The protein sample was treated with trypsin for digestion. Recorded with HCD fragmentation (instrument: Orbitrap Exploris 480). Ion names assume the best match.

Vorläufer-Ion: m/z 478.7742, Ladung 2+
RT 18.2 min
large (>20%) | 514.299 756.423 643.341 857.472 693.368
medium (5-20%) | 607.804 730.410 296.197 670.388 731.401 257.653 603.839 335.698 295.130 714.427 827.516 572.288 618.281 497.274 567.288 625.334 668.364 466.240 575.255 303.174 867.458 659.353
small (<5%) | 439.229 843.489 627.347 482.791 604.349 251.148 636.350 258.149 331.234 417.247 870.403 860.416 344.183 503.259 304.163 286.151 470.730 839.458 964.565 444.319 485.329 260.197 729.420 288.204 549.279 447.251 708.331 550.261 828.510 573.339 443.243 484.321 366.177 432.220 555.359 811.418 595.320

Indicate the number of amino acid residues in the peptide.
Peptide length = 8 residues.

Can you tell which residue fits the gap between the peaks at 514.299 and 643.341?
Between the peaks lies a gap of 129.042, matching glutamate (E), for which the residue mass is 129.043.

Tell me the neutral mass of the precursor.
Multiplying (m/z − 1.00728) by 2 gives a neutral mass of 955.534 Da.

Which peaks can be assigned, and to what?
514.299,y4
756.423,y6
643.341,y5
857.472,y7
296.197,b3-H2O
257.653,y4²⁺
497.274,y4-NH3
625.334,y5-H2O
417.247,y3
344.183,internal TLE
304.163,y2
286.151,y2-H2O
839.458,y7-H2O

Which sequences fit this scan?
VTLEPLER
Confidence: secure
Alternatives: nothing close